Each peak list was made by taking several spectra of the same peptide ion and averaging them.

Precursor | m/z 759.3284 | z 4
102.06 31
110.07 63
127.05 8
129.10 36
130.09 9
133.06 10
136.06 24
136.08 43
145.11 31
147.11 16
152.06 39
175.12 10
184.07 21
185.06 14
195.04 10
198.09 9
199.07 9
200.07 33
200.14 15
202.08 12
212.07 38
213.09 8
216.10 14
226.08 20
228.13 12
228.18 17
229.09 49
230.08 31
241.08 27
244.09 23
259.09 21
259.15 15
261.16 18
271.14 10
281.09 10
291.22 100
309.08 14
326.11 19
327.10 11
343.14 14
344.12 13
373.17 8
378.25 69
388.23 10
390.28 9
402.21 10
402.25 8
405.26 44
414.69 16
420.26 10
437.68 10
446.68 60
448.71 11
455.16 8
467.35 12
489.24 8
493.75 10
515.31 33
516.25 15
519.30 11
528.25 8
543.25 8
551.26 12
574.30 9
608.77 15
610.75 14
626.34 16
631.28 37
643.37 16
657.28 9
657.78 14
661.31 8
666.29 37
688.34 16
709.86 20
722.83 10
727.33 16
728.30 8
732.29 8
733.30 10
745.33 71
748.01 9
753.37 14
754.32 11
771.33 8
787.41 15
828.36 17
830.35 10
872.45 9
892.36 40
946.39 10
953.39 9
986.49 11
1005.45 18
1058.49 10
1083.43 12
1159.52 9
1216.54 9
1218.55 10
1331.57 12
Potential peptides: {"[+144.1021]-EQNDNM[+15.9949]LNENNNIDDDNNDQHSK[+144.1021]": "confident"}
Mods: an iTRAQ 4-plex tag on the N-terminus, oxidation on M6 and an iTRAQ 4-plex tag on K23 | Molecular formula: C112[13C]6H184N38[15N]2O52S | Explained intensity: 40%
Matched peaks: 291.22: y1, 745.33: b5, 378.25: y2, 110.07: H immonium, 892.36: b6, 631.28: b4, 666.29: y10^2, 515.31: y3, 102.06: E immonium, 145.11: whole tag, 1005.45: b7, 828.36: y13-NH3^2, 626.34: y4-NH3, 643.37: y4, 608.77: y9^2, 516.25: b3, 343.14: int NNN, 657.78: y10-NH3^2, 344.12: int NDN, 1331.57: y10, 551.26: y8^2, 986.49: y7, 402.21: b2, 722.83: y11^2, 493.75: y7^2, 1216.54: y9, 657.28: y10-H2O^2, 771.33: y12-NH3^2, 728.30: b5-NH3

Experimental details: This sample is of Plasmodium falciparum origin. Frag. method: HCD.